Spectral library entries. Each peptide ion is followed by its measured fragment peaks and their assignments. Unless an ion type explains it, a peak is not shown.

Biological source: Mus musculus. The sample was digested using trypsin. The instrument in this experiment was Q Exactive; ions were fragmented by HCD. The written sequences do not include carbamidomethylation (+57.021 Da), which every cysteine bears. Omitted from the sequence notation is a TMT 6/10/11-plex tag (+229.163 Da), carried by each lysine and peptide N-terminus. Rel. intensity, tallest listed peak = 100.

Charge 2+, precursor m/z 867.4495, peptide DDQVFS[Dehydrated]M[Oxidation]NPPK
> 460.2242[100.0%] <b2>
> 376.2758[92.5%] <y1>
> 230.1703[79.8%] <whole tag>
> 588.2830[74.7%] <b3>
> 570.3815[73.9%] <y3>
> 687.3510[59.9%] <b4>
> 659.3576[39.2%] <a4>
> 836.4838[36.6%] <y6-CH4SO>
> 834.4201[32.4%] <b5>
> 473.3289[31.8%] <y2>
> 345.1973[30.7%] <b1>
> 806.4249[26.0%] <a5>
> 552.3710[14.6%] <y3-H2O>
> 560.2870[12.7%] <a3>
> 903.4389[12.0%] <b6>
> 684.4243[9.7%] <y4>
> 1100.5217[9.1%] <b8-CH4SO>
> 120.0812[5.0%] <imm F>
> 669.3422[4.7%] <b4-H2O>
> 983.5502[4.6%] <y7-CH4SO>
> 667.3973[4.4%] <y4-NH3>
> 767.4614[4.2%] <y5-CH4SO>
> 900.4760[2.2%] <y6>
> 359.2485[2.2%] <y1-NH3>
Conf.: very likely

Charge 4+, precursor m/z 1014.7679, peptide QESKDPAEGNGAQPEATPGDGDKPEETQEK
> 523.7982[100.0%] <b5 2+>
> 230.1703[39.8%] <whole tag>
> 723.9138[32.2%] <y8 2+>
> 944.9899[32.1%] <y13 2+ iso1>
> 1046.5906[30.1%] <b5>
> 944.4916[22.9%] <y13 2+>
> 885.9593[21.9%] <b13 2+>
> 821.9216[20.3%] <b12 2+>
> 809.9300[16.2%] <y10 2+>
> 376.2755[15.4%] <y1>
> 786.4036[12.7%] <b11 2+>
> 672.3633[12.4%] <b8 2+>
> 1030.5350[12.0%] <y15 2+>
> 734.4254[11.2%] <y4>
> 758.3978[7.4%] <b10 2+ iso1>
> 487.2727[7.3%] <b2>
> 1089.5558[7.1%] <y7>
> 714.9044[6.9%] <y8-H2O 2+>
> 358.2282[6.7%] <b1>
> 298.1393[5.3%] <int. PAE>
> 505.3177[4.8%] <y2>
> 514.7911[4.7%] <b5-H2O 2+>
> 1143.5742[4.6%] <y17 2+>
> 757.8917[4.1%] <b10 2+>
> 199.1084[3.4%] <int. TP>
Conf.: near certain